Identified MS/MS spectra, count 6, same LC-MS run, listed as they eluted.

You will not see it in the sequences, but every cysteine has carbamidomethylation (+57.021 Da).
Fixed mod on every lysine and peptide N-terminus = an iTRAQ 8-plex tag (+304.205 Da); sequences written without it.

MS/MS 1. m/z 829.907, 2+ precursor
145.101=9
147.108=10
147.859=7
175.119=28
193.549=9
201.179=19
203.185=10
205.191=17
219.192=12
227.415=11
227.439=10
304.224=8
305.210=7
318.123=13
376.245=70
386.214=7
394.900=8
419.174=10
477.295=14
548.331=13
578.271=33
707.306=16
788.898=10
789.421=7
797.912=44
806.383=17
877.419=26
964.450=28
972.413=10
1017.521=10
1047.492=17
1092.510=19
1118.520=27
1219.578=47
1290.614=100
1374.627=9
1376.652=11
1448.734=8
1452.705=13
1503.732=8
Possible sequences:
1. ATAM(ox)SAVEAATCR	99%
Elemental formula: C59[13C]7H115N20[15N]O24S2
Intensity explained: 54%
Protein match: Pyrroline-5-carboxylate reductase (PYCR3, A0A452EV97)
Peak identities: y1 = 175.12, intact tag = 305.21, y2-NH3 = 318.12, b1 = 376.25, y3-NH3 = 419.17, b2 = 477.30, b3 = 548.33, y5 = 578.27, y6 = 707.31, prec-CH4SO++ = 797.91, y7 = 806.38, y8 = 877.42, y9 = 964.45, y10-CH4SO = 1047.49, y11-CH4SO = 1118.52, y12-CH4SO = 1219.58

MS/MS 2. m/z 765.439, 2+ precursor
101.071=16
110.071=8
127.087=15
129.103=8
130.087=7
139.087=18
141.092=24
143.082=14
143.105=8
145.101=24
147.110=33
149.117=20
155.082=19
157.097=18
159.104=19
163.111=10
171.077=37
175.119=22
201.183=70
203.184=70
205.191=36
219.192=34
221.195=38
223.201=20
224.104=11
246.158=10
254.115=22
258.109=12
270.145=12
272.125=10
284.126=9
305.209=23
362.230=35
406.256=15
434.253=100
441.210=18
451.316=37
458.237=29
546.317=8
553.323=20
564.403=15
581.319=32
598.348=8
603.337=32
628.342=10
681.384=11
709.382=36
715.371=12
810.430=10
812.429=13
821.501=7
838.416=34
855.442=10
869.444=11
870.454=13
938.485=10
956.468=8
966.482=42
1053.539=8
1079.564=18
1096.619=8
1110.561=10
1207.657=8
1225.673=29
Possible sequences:
1. EFQEQLK	98%
Elemental formula: C55[13C]14H112N16[15N]2O20
Intensity explained: 32%
Protein match: Nuclear pore complex protein Nup155 (NUP155, A0A452EYE3)
Peak identities: imm(Q) = 101.07, intact tag = 305.21, a1 = 406.26, b1 = 434.25, y1 = 451.32, a2 = 553.32, y2 = 564.40, b2 = 581.32, a3 = 681.38, b3 = 709.38, a4 = 810.43, y4 = 821.50, b4 = 838.42, a5 = 938.49, b5 = 966.48, b6 = 1079.56, y6 = 1096.62

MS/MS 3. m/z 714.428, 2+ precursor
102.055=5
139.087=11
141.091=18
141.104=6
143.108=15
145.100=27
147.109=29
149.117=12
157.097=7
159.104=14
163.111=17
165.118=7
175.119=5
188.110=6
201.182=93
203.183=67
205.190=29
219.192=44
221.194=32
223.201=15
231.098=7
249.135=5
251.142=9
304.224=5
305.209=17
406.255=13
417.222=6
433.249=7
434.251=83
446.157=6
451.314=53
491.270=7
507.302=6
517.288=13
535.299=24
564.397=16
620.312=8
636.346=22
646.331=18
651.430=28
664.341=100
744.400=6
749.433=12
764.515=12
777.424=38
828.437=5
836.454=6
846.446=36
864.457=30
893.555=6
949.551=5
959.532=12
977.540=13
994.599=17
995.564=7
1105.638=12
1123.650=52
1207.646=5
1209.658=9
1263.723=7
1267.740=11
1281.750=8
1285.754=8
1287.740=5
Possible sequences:
1. ETEISLK	90%
2. ETELSLK	10%
Elemental formula: C49[13C]14H110N14[15N]2O20
Intensity explained: 47%
Peak identities (first sequence): imm(E) = 102.06, int(TE) = 231.10, intact tag = 305.21, a1 = 406.26, b1 = 434.25, y1 = 451.31, a2 = 507.30, b2-H2O = 517.29, b2 = 535.30, y2 = 564.40, a3 = 636.35, b3-H2O = 646.33, y3 = 651.43, b3 = 664.34, a4 = 749.43, y4 = 764.52, b4 = 777.42, b5-H2O = 846.45, b5 = 864.46, y5 = 893.56, b6-H2O = 959.53, b6 = 977.54, y6 = 994.60

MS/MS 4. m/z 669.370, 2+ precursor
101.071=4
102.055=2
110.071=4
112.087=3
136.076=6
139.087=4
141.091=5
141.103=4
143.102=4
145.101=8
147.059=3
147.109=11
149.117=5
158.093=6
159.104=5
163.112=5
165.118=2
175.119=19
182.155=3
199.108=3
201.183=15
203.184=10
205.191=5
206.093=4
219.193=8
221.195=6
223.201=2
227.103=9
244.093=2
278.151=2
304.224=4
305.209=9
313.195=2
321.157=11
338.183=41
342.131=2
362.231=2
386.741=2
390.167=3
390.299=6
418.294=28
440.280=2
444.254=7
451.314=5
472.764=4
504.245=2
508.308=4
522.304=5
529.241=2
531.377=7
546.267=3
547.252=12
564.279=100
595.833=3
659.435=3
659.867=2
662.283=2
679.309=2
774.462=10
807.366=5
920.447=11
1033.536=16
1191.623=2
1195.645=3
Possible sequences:
1. IIQDPEYR	99%
Elemental formula: C53[13C]7H96N15[15N]O18
Intensity explained: 62%
Protein match: Glycogen debranching enzyme (AGL, A0A452FWP3)
Peak identities: imm(Q) = 101.07, imm(E) = 102.06, imm(R-NH3) = 112.09, imm(Y) = 136.08, y1-NH3 = 158.09, y1 = 175.12, int(PE-CO) = 199.11, int(PE) = 227.10, int(QD) = 244.09, y2-NH3 = 321.16, y2 = 338.18, int(DPE) = 342.13, int(PEY) = 390.17, a1 = 390.30, b1 = 418.29, b2 = 531.38, y4-H2O = 546.27, y4-NH3 = 547.25, y4 = 564.28, b3 = 659.44, y5-NH3 = 662.28, y5 = 679.31, b4 = 774.46, y6 = 807.37, y7 = 920.45

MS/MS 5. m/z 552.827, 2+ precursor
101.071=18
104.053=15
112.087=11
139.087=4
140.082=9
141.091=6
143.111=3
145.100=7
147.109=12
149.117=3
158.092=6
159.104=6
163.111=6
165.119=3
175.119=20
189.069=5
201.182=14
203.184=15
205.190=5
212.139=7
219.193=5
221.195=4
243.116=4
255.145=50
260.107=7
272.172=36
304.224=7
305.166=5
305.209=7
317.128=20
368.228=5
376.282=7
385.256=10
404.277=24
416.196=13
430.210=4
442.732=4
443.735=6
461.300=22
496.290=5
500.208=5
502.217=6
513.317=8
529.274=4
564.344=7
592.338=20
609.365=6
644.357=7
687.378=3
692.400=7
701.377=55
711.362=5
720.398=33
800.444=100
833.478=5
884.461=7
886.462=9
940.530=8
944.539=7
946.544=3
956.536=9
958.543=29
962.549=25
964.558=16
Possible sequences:
1. VGMQIPR	99%
Elemental formula: C41[13C]7H85N14[15N]O12S
Intensity explained: 50%
Peak identities: imm(Q) = 101.07, imm(M) = 104.05, imm(R-NH3) = 112.09, y1-NH3 = 158.09, y1 = 175.12, int(GM) = 189.07, y2-NH3 = 255.15, int(MQ) = 260.11, y2 = 272.17, int(GMQ) = 317.13, y3-NH3 = 368.23, a1 = 376.28, y3 = 385.26, b1 = 404.28, int(GMQI) = 430.21, b2 = 461.30, y4-NH3 = 496.29, y4 = 513.32, a3 = 564.34, b3 = 592.34, y5 = 644.36, y6 = 701.38, b4 = 720.40, b5 = 833.48

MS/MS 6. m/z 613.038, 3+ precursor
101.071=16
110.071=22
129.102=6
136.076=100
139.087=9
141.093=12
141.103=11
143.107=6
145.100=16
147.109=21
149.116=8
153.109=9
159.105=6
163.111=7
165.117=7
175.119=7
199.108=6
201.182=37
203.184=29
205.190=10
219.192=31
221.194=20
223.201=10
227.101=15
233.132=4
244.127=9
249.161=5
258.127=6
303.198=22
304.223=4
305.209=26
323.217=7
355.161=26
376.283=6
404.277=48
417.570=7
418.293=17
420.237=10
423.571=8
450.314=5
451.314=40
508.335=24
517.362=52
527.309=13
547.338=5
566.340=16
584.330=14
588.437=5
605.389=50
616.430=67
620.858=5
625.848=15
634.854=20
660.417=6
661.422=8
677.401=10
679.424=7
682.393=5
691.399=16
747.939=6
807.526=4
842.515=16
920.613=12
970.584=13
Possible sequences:
1. VIVPEQYVPGK	99%
Elemental formula: C72[13C]14H141N19[15N]2O22
Intensity explained: 50%
Protein match: Coagulation factor VII (F7, A0A452DL28)
Peak identities: imm(Q) = 101.07, imm(Y) = 136.08, int(PE-CO) = 199.11, int(PE) = 227.10, y3++ = 303.20, intact tag = 305.21, int(PEQ) = 355.16, a1 = 376.28, b1 = 404.28, y1 = 451.31, y2 = 508.34, b2 = 517.36, a3 = 588.44, y3 = 605.39, b3 = 616.43, b5 = 842.52, b6 = 970.58

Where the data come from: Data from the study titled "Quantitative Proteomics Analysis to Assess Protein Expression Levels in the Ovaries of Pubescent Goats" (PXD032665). organism=Capra hircus. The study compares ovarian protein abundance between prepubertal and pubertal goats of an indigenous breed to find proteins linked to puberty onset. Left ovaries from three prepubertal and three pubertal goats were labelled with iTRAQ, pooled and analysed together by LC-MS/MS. Conditions of this sample: strain: Anhui white goat; material: ovary; itraq mix: prepubertal and pubertal ovaries. Proteolytic enzyme: trypsin. Note that the instrument was Q Exactive HF.